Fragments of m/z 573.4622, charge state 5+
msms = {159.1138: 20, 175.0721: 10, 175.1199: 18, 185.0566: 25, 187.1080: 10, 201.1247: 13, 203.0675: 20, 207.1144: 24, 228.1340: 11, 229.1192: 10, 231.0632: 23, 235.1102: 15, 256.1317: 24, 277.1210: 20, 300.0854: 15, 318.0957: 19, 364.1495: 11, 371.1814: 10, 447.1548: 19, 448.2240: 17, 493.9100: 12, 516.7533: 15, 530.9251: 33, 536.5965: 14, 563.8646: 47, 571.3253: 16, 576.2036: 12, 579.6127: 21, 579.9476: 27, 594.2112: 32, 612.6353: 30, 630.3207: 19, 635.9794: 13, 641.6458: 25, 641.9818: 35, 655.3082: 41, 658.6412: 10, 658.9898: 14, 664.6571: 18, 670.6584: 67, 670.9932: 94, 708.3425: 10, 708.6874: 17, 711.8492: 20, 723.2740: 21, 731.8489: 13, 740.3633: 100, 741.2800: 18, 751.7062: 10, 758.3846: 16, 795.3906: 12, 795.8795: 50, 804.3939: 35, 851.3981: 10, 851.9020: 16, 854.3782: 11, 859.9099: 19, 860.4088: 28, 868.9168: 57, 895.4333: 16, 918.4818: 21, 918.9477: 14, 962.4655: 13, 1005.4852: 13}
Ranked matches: {"DDSFEFLSSVEQGLYNHHQGGGFHR": "confident"}
Mods: none
Elemental formula: C126H175N37O41
Error: -0.0 ppm
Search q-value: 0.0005
Precursor neutral mass: 2862.275 Da
Annotated peaks: 175.1199 -> y1 | 630.3207 -> y6 | 758.3846 -> y7 | 895.4333 -> y8 | 448.2240 -> y8++ | 516.7533 -> y9++ | 655.3082 -> y11++ | 711.8492 -> y12++ | 740.3633 -> y13++ | 493.9100 -> y13+++ | 804.3939 -> y14++ | 536.5965 -> y14+++ | 868.9168 -> y15++ | 579.6127 -> y15+++ | 612.6353 -> y16+++ | 641.6458 -> y17+++ | 1005.4852 -> y18++ | 670.6584 -> y18+++ | 708.3425 -> y19+++ | 231.0632 -> b2 | 318.0957 -> b3 | 594.2112 -> b5 | 741.2800 -> b6 | 854.3782 -> b7 | 371.1814 -> y7-NH3++ | 731.8489 -> y13-NH3++ | 795.8795 -> y14-NH3++ | 859.9099 -> y15-H2O++ | 860.4088 -> y15-NH3++ | 300.0854 -> b3-H2O | 447.1548 -> b4-H2O | 576.2036 -> b5-H2O | 723.2740 -> b6-H2O | 203.0675 -> a2 | 159.1138 -> int(SV-CO) | 175.0721 -> int(SS) | 187.1080 -> int(SV) | 201.1247 -> int(LS) | 207.1144 -> int(SF-CO) | 229.1192 -> int(VE) | 235.1102 -> int(SF) | 277.1210 -> int(FE) | 579.9476 -> y15+++ iso1 | 641.9818 -> y17+++ iso1 | 670.9932 -> y18+++ iso1

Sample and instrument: The sample was prepared from Arabidopsis thaliana. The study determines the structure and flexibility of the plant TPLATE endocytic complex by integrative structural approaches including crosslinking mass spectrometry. Protein digestion was performed with trypsin.